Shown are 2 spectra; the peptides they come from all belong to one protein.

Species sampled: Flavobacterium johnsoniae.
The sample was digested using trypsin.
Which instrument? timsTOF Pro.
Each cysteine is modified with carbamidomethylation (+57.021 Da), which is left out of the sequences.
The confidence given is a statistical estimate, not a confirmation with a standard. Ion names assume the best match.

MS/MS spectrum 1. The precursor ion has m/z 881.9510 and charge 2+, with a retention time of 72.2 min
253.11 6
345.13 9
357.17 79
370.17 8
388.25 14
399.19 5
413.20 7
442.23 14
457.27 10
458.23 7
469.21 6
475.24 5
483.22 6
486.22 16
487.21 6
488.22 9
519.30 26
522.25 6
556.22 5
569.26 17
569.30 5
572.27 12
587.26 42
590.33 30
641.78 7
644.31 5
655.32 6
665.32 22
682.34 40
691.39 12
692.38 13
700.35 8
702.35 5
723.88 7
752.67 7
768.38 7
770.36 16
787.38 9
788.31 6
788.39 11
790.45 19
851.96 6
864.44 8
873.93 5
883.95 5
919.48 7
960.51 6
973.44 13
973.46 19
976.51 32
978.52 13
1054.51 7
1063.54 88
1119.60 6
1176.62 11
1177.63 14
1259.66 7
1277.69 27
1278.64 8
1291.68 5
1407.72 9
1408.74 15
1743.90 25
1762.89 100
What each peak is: 357.17 -> b3, 388.25 -> y3, 457.27 -> int(IETI), 486.22 -> b4, 519.30 -> y4, 569.26 -> b5-H2O, 587.26 -> b5, 590.33 -> y5, 682.34 -> b6-H2O, 700.35 -> b6, 770.36 -> b7-NH3, 787.38 -> b7, 790.45 -> y7, 919.48 -> y8, 973.46 -> b9, 976.51 -> y9, 1054.51 -> b10-H2O, 1063.54 -> y10, 1176.62 -> y11, 1177.63 -> y11 M+1, 1259.66 -> y12-H2O, 1277.69 -> y12, 1762.89 -> parent
Likeliest peptide: NEIETISGEVTAMQIK [99%]

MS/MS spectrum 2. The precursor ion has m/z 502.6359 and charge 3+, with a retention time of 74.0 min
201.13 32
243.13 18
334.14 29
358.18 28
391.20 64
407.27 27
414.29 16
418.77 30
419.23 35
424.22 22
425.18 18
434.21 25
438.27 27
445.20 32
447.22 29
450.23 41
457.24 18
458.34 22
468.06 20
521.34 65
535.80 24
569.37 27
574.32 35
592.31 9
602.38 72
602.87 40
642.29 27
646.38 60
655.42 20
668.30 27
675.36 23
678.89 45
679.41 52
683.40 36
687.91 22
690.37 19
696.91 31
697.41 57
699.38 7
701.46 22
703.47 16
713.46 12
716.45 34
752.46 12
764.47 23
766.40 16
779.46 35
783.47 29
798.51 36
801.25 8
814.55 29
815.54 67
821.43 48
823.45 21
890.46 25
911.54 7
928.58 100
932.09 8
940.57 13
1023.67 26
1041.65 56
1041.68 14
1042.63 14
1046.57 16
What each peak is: 391.20 -> int(YLN), 447.22 -> b4-H2O, 521.34 -> y9++, 574.32 -> b10++, 602.38 -> y5, 602.87 -> y10++, 646.38 -> y11++, 687.91 -> y12-H2O++, 696.91 -> y12++, 701.46 -> y6, 814.55 -> y7, 911.54 -> y8-NH3, 928.58 -> y8, 1023.67 -> y9-H2O, 1041.65 -> y9
Likeliest peptide: ITSYLNLVDKIVK [99%]

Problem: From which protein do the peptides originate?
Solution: Uncharacterized protein (SAMN05444388_11124, A0A1M5T826).

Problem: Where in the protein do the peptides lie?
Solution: ITSYLNLVDKIVK (73-85), NEIETISGEVTAMQIK (532-547).

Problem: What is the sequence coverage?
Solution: Out of 602 residues, 29; that is 5%.